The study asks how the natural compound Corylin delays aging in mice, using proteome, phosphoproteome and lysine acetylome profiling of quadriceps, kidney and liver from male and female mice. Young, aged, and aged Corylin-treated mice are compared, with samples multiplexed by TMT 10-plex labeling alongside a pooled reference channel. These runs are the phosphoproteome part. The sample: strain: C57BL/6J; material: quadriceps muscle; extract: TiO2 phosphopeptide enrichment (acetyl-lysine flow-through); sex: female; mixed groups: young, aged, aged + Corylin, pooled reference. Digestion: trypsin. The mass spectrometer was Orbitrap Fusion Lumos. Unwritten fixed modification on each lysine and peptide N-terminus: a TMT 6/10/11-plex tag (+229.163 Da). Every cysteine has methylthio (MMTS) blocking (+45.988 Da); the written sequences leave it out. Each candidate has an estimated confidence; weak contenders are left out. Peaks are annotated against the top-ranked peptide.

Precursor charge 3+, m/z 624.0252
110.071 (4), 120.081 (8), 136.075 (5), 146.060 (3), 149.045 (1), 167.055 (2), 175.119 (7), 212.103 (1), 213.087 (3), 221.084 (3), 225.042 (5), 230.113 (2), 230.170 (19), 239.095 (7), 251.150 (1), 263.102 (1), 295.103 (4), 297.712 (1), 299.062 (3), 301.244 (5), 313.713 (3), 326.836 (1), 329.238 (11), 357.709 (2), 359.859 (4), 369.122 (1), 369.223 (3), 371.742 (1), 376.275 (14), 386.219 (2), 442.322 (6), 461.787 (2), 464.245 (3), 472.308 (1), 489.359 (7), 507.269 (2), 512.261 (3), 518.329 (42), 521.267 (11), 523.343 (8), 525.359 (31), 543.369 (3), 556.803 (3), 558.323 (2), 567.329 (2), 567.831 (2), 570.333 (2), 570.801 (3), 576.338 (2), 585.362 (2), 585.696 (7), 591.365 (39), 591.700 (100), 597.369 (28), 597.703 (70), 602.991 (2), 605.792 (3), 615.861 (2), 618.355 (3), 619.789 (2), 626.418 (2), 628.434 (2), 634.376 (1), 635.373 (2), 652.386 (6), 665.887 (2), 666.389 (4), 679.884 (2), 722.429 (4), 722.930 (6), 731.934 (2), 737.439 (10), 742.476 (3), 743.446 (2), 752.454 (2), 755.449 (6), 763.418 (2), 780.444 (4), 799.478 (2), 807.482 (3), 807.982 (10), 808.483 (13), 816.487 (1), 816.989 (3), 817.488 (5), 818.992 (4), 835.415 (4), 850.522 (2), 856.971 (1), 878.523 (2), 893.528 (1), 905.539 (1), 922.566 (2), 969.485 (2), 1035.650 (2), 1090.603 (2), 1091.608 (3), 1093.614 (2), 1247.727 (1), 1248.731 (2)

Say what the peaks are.
136.08 is Y immonium, 175.12 is y1, 230.17 is intact tag, 301.24 is a1, 329.24 is b1, 371.74 is y4-NH3^2, 442.32 is b2, 461.79 is y5^2, 518.33 is y6^2, 525.36 is b3-H3PO4, 567.33 is y7-NH3^2, 567.83 is y7-NH3^2 isotope, 591.37 is precursor-H3PO4^3, 615.86 is y8-NH3^2, 618.36 is precursor-NH3^3, 628.43 is y3-NH3, 635.37 is int(YNK), 665.89 is y9-H3PO4^2, 722.43 is y10-H3PO4^2, 722.93 is y10-H3PO4^2 isotope, 737.44 is b5-H3PO4, 742.48 is y4-NH3, 835.42 is b5, 850.52 is b6-H3PO4, 905.54 is y5-NH3, 922.57 is y5, 1035.65 is y6, 1247.73 is y8

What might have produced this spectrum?
1. VLT[Phospho]PDLYNKLR (prob. 0.99)